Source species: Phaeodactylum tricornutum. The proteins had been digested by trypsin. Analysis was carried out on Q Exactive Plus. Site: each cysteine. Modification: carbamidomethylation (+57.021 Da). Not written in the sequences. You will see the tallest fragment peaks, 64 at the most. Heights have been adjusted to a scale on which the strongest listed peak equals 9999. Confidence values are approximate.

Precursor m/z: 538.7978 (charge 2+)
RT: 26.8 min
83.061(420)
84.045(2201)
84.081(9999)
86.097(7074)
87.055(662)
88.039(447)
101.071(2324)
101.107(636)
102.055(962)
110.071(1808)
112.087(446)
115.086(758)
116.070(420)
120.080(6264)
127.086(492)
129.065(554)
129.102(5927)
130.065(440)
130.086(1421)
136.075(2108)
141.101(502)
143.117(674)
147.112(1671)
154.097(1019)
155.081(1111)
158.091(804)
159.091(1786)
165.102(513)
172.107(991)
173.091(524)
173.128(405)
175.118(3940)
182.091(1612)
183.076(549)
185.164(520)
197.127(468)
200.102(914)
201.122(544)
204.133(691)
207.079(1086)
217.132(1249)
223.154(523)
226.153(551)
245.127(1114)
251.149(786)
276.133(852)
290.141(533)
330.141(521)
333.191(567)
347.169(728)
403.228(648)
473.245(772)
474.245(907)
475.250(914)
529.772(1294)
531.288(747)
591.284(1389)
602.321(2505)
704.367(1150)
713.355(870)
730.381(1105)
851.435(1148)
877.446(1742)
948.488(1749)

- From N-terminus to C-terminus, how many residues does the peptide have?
  Its length is 9 residues.

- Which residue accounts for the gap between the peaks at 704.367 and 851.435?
  A difference of 147.068 is observed; it matches phenylalanine (F), residue mass 147.068.

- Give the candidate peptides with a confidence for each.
  KPFISGNWK - 0.99

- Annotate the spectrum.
  imm(K-17) (84.08), imm(L/I) (86.10), imm(F) (120.08), y1-18 (129.10), imm(W) (159.09), y8 (948.49), y1 (147.11), y1-17 (130.09), y5 (591.28), y6 (704.37), y7 (851.44), imm(N) (87.06), a1 (101.11), y2 (333.19), b2 (226.15)